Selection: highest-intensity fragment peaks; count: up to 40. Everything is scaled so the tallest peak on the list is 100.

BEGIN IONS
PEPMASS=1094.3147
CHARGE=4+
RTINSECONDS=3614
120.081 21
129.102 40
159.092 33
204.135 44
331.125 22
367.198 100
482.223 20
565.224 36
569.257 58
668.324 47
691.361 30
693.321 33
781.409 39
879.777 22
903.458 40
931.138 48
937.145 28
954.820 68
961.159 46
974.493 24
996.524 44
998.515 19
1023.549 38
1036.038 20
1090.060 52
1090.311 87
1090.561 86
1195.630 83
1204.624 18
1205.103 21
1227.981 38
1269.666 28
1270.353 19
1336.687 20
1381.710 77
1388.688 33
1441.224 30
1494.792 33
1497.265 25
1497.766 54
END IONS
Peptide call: FSTGGDKPAIWLDAGIHAREWVTQATALWTANKIVSDYGK, probability 90%
Elemental formula: C200H301N53O58
Share of listed intensity explained: 79%
Bonds covered: 17 of 39
Precursor neutral mass: 4373.230 Da
Residues the ladder does not order: F1-D6, P8-I10, W11-D13, A14-Q24, T30-A31, N32-K33, G39-K40
What each peak is: [(120.08, "immonium F"), (129.10, "y1-H2O"), (159.09, "immonium W"), (204.14, "y2"), (331.13, "int(TGGD)"), (367.20, "y3"), (482.22, "y4"), (565.22, "b6"), (569.26, "y5"), (668.32, "y6"), (691.36, "y12 2+"), (693.32, "b7"), (781.41, "y7"), (879.78, "b24 3+"), (903.46, "b25 3+"), (937.15, "b26 3+"), (974.49, "b10"), (998.52, "b28 3+"), (1023.55, "y9"), (1090.06, "precursor-NH3 4+"), (1090.31, "precursor-NH3 4+ M+1"), (1090.56, "precursor-NH3 4+ M+2"), (1195.63, "y11"), (1227.98, "y33 3+"), (1336.69, "b37 3+"), (1381.71, "y12"), (1388.69, "b13"), (1494.79, "y13"), (1497.27, "b28 2+"), (1497.77, "b28 2+ M+1")]

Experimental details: Source organism: Homo sapiens. The enzyme used for digestion was trypsin. MS/MS fragmentation: HCD.